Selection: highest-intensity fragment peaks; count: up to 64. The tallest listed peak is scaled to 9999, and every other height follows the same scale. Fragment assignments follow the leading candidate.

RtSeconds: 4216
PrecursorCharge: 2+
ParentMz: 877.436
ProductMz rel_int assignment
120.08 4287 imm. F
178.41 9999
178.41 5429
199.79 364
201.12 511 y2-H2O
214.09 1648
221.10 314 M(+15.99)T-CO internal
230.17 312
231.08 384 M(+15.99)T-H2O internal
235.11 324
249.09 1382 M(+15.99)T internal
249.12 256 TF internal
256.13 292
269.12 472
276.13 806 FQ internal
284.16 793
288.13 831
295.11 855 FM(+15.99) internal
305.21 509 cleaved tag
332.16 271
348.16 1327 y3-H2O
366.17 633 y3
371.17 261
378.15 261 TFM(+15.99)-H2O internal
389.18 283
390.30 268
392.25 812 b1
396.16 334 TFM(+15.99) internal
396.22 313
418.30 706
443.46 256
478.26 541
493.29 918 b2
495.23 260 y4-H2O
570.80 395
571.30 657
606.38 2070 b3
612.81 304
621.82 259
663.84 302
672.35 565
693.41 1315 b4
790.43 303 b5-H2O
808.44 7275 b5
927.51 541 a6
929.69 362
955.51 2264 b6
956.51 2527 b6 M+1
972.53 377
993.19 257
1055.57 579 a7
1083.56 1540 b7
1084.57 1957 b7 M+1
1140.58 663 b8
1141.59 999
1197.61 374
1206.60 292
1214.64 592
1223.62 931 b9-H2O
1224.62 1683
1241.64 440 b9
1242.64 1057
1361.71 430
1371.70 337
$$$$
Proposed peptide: (+304.21)-STLSDFQGTFM(+15.99)TV
Confidence in the match: high
PTMs: a TMTpro tag on the N-terminus and oxidation on M11 | Formula: C71[13C]7H121N15[15N]2O26S | Calculated mass: 1752.8565 Da | Intensity explained: 53% | Backbone bonds with an ion: 10 of 12 | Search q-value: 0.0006 | Protein: Isoform 2 of BRCA2 and CDKN1A-interacting protein (BCCIP, Q9P287-2) | Protein positions: 305-317 | Precursor neutral mass: 1752.857 Da

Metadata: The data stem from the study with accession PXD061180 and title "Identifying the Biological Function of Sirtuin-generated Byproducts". Sample from Homo sapiens. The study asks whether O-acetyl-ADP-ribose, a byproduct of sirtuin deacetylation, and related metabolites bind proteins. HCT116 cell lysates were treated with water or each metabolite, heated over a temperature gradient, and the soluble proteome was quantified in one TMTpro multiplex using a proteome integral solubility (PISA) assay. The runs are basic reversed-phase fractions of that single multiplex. Sample conditions: strain: HCT116; material: cell lysate; extract: soluble fraction after 48-58 °C heat gradient; multiplexed treatments: water control, O-acetyl-ADP-ribose, ADP-ribose, nicotinamide, NAD, AMP (1 mM each). The proteins were cleaved with trypsin. Spectra were recorded on Orbitrap Fusion Lumos using HCD fragmentation.